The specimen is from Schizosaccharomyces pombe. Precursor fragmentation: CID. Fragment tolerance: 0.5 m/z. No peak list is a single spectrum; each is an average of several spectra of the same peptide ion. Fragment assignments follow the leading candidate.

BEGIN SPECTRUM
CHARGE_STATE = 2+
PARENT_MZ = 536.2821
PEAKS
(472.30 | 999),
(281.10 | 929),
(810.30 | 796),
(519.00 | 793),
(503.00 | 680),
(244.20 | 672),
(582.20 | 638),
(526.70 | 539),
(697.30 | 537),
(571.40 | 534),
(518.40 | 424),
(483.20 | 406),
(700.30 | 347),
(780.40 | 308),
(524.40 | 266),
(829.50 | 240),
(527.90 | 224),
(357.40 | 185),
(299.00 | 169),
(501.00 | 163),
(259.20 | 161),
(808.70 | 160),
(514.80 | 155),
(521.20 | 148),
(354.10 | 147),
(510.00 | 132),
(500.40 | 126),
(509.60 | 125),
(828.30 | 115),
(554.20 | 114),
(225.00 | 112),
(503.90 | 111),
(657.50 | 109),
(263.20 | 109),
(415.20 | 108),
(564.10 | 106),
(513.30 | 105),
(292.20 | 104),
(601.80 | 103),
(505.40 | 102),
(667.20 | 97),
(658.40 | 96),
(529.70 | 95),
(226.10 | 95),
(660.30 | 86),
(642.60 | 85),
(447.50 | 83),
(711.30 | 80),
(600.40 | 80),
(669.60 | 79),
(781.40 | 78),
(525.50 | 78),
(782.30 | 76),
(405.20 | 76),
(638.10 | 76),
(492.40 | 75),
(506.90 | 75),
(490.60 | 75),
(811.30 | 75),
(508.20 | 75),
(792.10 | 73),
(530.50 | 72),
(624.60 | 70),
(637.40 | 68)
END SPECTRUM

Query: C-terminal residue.
Lysine, written K.

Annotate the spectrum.
- y2+, 244.20
- b3-H2O+, 354.10
- y3+, 357.40
- y7++, 415.20
- y4+, 472.30
- b4-H2O+, 483.20
- y5+, 571.40
- b5+, 600.40
- b6-H2O+, 697.30
- y6+, 700.30
- b7+, 828.30
- y7+, 829.50

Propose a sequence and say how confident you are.
ELEEVDIPK 99%

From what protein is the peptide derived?
Protein bud22 (bud22, O36018), residues 285 to 293.

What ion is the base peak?
That peak, m/z 472.30, is y4+: the last 4 residues (DIPK), charge 1+.